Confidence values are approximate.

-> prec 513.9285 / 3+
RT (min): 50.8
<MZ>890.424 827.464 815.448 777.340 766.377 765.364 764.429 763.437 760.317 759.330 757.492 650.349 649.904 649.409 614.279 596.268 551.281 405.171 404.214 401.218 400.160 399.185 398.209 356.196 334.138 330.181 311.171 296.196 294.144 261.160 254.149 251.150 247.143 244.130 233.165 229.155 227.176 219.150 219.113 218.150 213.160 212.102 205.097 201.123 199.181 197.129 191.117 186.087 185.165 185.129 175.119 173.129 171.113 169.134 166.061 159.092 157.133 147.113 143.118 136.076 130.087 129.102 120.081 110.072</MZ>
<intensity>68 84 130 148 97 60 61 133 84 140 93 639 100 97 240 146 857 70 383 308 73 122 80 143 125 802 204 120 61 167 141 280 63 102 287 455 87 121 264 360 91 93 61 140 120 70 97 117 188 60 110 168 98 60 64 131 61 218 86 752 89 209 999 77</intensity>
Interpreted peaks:
* 147.113 = y1+ +K
* 218.150 = y2+ +A
* 404.214 = y4+ +GE
* 551.281 = y5+ +F
* 650.349 = y6+ +V
* 763.437 = y7+ +I
* 212.102 = b2+ +NP
* 311.171 = b3+ +V
* 614.279 = b6+ +SDT
* 777.340 = b7+ +Y
* 890.424 = b8+ +I
* 129.102 = y1-H2O+
* 130.087 = y1-NH3+
* 201.123 = y2-NH3+
* 294.144 = b3-NH3+
* 596.268 = b6-H2O+
* 759.330 = b7-H2O+
* 760.317 = b7-NH3+
* 169.134 = internal PV-CO
* 185.165 = internal IV-CO
* 197.129 = internal PV
* 205.097 = internal FG
* 213.160 = internal IV
* 219.150 = internal VF-CO
* 247.143 = internal VF
* 334.138 = internal FGE
* 399.185 = internal PVSD
* 120.081 = F immonium
* 136.076 = Y immonium
Putative IDs:
1) NPVSDTYIVFGEAK | 0.99
Calculated mass: 1538.7617 Da | Precursor error: +1.3 ppm | Explained intensity: 56% | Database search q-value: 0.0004 | Precursor neutral mass: 1538.764 Da | Stretches of unproven order: N1-P2, S4-T6, G11-E12

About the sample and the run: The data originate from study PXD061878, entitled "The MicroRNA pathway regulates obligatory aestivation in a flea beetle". Source species: Psylliodes chrysocephalus. The sample: material: whole body, adult females (pool of 4). Enzymatic digestion was performed using trypsin. Mass spectrometer: Q Exactive. Fragmentation method: HCD.